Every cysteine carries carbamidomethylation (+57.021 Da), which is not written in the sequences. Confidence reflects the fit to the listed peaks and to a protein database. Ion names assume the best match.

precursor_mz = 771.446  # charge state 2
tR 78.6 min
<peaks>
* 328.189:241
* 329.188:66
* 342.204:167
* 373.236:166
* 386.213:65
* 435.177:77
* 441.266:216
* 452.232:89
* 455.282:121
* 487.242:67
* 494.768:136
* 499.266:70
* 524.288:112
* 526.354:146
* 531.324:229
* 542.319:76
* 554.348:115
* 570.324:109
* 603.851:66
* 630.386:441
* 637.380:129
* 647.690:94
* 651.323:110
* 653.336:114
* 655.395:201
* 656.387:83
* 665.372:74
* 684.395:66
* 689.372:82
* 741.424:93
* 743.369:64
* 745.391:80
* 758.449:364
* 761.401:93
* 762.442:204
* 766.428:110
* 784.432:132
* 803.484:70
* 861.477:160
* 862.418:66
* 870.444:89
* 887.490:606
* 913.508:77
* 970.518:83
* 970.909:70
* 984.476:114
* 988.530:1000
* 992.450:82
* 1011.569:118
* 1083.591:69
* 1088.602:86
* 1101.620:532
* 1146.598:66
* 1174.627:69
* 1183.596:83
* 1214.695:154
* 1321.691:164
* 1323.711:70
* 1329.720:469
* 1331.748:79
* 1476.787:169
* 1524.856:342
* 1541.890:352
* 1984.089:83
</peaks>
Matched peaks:
y5	531.324
y6	630.386
y7	758.449
y8	887.490
y9	988.530
y9++	494.768
y10	1101.620
y11	1214.695
y12	1329.720
y12++	665.372
b3	328.189
b4	441.266
b5	554.348
b6	655.395
b7	784.432
b9	1011.569
y7-NH3	741.424
y8-NH3	870.444
y9-H2O	970.518
y10-H2O	1083.591
y10-H2O++	542.319
b6-H2O	637.380
b7-H2O	766.428
a5	526.354
p-H2O++	762.442
Rank 1: IVDLLTEQVSAVVR (99%)
PTMs: none; Formula: C68H120N18O22; Calculated mass: 1540.8825 Da; Explained intensity: 59%; Bond coverage: 8 of 13; Precursor neutral mass: 1540.877 Da; Stretches of unproven order: I1-V2, S10-R14

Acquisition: Protein digestion was performed with trypsin. Instrument for these spectra: timsTOF Pro.